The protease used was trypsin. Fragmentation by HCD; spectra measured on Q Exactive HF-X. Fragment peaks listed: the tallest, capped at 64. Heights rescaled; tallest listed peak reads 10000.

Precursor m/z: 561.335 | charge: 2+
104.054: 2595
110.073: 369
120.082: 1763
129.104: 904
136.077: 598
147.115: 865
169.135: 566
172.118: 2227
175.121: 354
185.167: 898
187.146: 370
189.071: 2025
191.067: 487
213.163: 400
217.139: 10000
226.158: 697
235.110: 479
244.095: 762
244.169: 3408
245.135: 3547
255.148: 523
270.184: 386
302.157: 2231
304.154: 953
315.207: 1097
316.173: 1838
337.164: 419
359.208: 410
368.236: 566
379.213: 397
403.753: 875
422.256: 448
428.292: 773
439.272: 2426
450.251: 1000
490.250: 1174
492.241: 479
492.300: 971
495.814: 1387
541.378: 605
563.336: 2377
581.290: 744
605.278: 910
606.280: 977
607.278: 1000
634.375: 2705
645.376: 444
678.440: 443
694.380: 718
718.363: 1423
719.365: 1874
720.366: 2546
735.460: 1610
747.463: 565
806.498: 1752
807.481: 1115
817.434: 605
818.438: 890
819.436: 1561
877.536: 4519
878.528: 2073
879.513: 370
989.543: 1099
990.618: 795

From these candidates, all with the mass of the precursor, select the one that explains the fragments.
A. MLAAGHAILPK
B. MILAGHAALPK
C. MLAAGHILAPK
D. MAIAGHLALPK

C (MLAAGHILAPK).

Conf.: very high, 99%
Annotated peaks: immonium M 104.05; immonium H 110.07; y1-H2O+ 129.10; y1+ 147.12; a2+ 217.14; y2-H2O+ 226.16; y2+ 244.17; b2+ 245.14; y3+ 315.21; b3+ 316.17; int. AAGH 337.16; y7++ 368.24; int. AGHI 379.21; y8++ 403.75; y4+ 428.29; y9++ 439.27; y10++ 495.81; y5+ 541.38; b6+ 581.29; y6+ 678.44; b7+ 694.38; y7+ 735.46; y8+ 806.50; y9+ 877.54; y10+ 990.62